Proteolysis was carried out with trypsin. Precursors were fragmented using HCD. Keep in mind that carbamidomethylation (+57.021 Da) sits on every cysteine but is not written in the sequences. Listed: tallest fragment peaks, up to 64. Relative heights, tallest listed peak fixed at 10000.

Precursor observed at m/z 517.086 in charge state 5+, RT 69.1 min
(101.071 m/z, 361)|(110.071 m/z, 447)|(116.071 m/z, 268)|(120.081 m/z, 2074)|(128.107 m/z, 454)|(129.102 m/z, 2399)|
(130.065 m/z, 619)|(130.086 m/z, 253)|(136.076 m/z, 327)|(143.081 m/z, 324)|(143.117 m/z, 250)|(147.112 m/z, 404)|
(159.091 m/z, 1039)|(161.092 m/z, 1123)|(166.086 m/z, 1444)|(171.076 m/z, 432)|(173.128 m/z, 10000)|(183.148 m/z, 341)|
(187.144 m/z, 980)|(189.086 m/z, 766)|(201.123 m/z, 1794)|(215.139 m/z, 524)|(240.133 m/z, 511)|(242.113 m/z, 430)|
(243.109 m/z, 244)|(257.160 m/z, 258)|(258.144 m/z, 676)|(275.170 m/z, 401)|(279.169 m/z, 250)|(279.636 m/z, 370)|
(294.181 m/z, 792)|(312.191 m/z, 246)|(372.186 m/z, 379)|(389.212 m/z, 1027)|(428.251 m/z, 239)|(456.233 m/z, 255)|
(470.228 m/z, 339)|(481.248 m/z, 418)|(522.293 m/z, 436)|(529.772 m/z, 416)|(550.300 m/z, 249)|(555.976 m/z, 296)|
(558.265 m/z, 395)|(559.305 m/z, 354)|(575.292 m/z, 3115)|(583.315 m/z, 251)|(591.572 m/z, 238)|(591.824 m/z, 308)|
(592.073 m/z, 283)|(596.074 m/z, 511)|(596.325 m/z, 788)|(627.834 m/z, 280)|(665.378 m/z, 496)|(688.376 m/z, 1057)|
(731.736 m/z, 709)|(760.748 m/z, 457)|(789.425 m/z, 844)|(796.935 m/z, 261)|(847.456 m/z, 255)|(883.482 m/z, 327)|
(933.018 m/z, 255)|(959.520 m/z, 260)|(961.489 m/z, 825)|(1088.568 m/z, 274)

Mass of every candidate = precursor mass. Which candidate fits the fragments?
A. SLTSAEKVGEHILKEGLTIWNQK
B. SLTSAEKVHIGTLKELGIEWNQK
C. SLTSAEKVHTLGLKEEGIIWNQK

The answer is SLTSAEKVGEHILKEGLTIWNQK, option A.

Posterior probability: 99%
Fragment matches: 101.071 [imm Q]; 110.071 [imm H]; 129.102 [y1-H2O]; 130.086 [y1-NH3]; 147.112 [y1]; 159.091 [imm W]; 161.092 [int. TS-CO]; 171.076 [int. TS-H2O]; 173.128 [a2]; 187.144 [int. LT-CO]; 189.086 [int. TS]; 201.123 [b2]; 215.139 [int. LT]; 243.109 [int. NQ]; 257.160 [y2-H2O]; 258.144 [y2-NH3]; 275.170 [y2]; 279.636 [y4-NH3^2]; 372.186 [y3-NH3]; 389.212 [y3]; 428.251 [int. AEKV]; 558.265 [y4-NH3]; 575.292 [y4]; 665.378 [y11^2]; 688.376 [y5]; 731.736 [b20^3]; 760.748 [y20^3]; 789.425 [y6]; 883.482 [y15^2]; 933.018 [y16^2]; 959.520 [y8]; 1088.568 [y9]